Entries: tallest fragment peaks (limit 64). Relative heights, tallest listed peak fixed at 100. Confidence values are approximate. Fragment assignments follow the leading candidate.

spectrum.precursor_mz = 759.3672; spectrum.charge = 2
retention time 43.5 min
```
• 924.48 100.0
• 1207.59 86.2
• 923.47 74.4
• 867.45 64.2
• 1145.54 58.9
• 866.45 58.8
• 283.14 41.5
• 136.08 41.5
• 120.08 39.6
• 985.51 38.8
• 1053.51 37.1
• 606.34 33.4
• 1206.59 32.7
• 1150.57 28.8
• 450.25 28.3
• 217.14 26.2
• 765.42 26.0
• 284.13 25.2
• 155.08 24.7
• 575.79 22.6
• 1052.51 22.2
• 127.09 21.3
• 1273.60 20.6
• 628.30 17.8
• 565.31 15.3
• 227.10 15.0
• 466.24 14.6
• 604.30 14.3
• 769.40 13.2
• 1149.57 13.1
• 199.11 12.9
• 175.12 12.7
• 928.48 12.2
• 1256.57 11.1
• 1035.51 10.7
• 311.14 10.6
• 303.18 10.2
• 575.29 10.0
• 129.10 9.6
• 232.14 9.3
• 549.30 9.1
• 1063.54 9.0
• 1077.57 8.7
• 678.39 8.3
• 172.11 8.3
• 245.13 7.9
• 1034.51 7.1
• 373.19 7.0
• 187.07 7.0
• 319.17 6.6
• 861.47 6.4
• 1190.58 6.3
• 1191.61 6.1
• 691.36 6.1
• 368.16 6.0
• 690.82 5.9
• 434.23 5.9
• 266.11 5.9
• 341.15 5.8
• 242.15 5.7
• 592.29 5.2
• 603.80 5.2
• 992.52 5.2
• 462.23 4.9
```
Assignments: {"1145.54": "y10", "136.08": "imm Y", "120.08": "imm F", "985.51": "y9", "217.14": "a2", "765.42": "y7", "1273.60": "y11", "628.30": "y11-H2O^2+", "565.31": "y5", "466.24": "y4", "175.12": "y1", "928.48": "y8", "1256.57": "b11", "678.39": "y6", "245.13": "b2", "373.19": "b3", "319.17": "y3"}
Ranked matches:
1. MLQC[Carbamidomethyl]GYSIVFGSR: almost certain
Formula: C66H104N18O19S2 | Precursor error: +2.1 ppm | Cleavages seen: 11 of 12 | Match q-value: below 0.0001 | From protein: Metalloreductase STEAP4 (Steap4, Q923B6) | Location: 38-50 | Taxon: Mus musculus | Precursor neutral mass: 1516.720 Da | Order taken from the database: M1-L2
Probably mixed in: FYGPEGPYGVFAGR, 2+, precursor 758.87. Ions: y2 232.14, y3 303.18, b2 311.14, y4 450.25, y6 606.34, y7 769.40, y8 866.45, y9 923.47, y10 1052.51, y11 1149.57, y12 1206.59

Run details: The origin of the sample is Mus musculus. The sample: material: liver; extract: carbamyl-lysine peptide immunoenrichment. Enzyme: trypsin. Spectra from Orbitrap Fusion Lumos, fragmentation method HCD.